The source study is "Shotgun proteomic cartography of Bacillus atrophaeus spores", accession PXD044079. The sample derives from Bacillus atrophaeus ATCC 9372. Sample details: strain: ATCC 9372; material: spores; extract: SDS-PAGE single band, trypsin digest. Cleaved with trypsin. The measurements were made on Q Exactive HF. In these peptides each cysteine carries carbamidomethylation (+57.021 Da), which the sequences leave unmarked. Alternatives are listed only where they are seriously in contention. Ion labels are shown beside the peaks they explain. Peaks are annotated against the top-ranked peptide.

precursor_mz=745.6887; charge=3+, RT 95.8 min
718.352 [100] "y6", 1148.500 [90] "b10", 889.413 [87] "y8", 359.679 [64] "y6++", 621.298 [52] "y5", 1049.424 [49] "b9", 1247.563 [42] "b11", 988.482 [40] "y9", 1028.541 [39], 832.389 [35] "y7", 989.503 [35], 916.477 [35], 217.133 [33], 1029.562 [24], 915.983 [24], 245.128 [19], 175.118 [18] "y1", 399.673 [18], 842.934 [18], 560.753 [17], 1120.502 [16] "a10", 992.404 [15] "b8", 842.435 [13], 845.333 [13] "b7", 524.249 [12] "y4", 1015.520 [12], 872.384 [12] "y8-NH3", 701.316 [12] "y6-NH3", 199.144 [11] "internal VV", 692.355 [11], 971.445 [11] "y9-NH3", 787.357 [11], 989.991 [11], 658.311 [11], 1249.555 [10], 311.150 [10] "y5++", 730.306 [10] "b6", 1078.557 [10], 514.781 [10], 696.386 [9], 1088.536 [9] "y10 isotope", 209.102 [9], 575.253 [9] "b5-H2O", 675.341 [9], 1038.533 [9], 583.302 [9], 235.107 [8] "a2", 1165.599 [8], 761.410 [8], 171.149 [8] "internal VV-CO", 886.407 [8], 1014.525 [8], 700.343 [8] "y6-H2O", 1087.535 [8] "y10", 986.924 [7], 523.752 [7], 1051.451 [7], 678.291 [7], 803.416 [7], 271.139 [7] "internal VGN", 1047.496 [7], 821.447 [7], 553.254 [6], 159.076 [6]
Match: DFTTQHDFGVVVGNPPYGER - almost certain
Chemical formula: C100H143N27O32 | Theoretical neutral mass: 2234.0392 Da | Bond coverage: 12 of 19 | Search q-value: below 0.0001 | Organism: Bacillus atrophaeus | Stretches of unproven order: D1-H6, Y17-E19